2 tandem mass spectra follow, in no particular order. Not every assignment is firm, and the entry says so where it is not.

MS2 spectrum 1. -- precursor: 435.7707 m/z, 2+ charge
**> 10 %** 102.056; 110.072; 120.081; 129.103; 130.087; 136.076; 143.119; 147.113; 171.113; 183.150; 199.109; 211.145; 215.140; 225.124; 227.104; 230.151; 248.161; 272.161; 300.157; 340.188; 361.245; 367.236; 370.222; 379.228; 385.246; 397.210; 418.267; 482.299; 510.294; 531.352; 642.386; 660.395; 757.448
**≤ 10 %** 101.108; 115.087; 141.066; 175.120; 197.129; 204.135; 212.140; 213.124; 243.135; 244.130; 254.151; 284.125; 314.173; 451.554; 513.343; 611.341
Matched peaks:
* 147.113 = y1
* 248.161 = y2
* 361.245 = y3
* 418.267 = y4
* 531.352 = y5
* 660.395 = y6
* 757.448 = y7
* 379.228 = y7++
* 211.145 = b2
* 340.188 = b3
* 510.294 = b5
* 129.103 = y1-H2O
* 130.087 = y1-NH3
* 230.151 = y2-H2O
* 513.343 = y5-H2O
* 642.386 = y6-H2O
* 370.222 = y7-H2O++
* 183.150 = a2
* 482.299 = a5
* 143.119 = int. LG-CO
* 171.113 = int. LG
* 197.129 = int. IT-H2O
* 199.109 = int. PE-CO
* 215.140 = int. IT
* 225.124 = int. EL-H2O
* 227.104 = int. PE
* 243.135 = int. EL
* 254.151 = int. GIT-H2O
* 272.161 = int. GIT
* 300.157 = int. ELG
* 385.246 = int. LGIT
* 397.210 = int. PELG
* 611.341 = int. PELGIT
* 101.108 = Imm-K
* 102.056 = Imm-E
Top hit: LPELGITK (prob. 99%)

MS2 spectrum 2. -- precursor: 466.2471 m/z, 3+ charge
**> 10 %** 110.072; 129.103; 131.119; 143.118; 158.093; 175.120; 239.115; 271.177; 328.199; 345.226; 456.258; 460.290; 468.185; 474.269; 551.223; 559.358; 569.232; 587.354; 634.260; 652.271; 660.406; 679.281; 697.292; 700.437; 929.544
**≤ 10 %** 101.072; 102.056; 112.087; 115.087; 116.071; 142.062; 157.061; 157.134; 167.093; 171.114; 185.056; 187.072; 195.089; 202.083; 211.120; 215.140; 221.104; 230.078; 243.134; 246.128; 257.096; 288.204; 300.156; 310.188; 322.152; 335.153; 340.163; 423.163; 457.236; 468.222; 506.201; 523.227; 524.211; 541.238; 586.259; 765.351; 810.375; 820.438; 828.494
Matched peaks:
* 175.120 = y1
* 288.204 = y2
* 345.226 = y3
* 474.269 = y4
* 587.354 = y5
* 700.437 = y6
* 828.494 = y7
* 929.544 = y8
* 230.078 = b2
* 468.185 = b4
* 569.232 = b5
* 697.292 = b6
* 810.375 = b7
* 158.093 = y1-NH3
* 271.177 = y2-NH3
* 328.199 = y3-NH3
* 456.258 = y4-H2O
* 551.223 = b5-H2O
* 679.281 = b6-H2O
* 202.083 = a2
* 541.238 = a5
* 143.118 = int. GL-CO
* 171.114 = int. GL
* 187.072 = int. EG
* 211.120 = int. TH-CO
* 215.140 = int. LE-CO
* 221.104 = int. TH-H2O
* 239.115 = int. TH
* 243.134 = int. LE
* 300.156 = int. LEG
* 322.152 = int. THT-H2O
* 340.163 = int. THT
* 468.222 = int. THTQ
* 101.072 = Imm-Q
* 102.056 = Imm-E
* 110.072 = Imm-H
* 112.087 = Imm-R-NH3
Top hit: [Carbamidomethyl]-GDTHTQILEGLR (prob. 70%)

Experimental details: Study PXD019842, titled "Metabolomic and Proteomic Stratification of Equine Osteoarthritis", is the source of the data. The sample under study is from Equus caballus. Sample conditions: material: synovial fluid; extract: native (no depletion). Digestion enzyme: trypsin. Instrument = Q Exactive.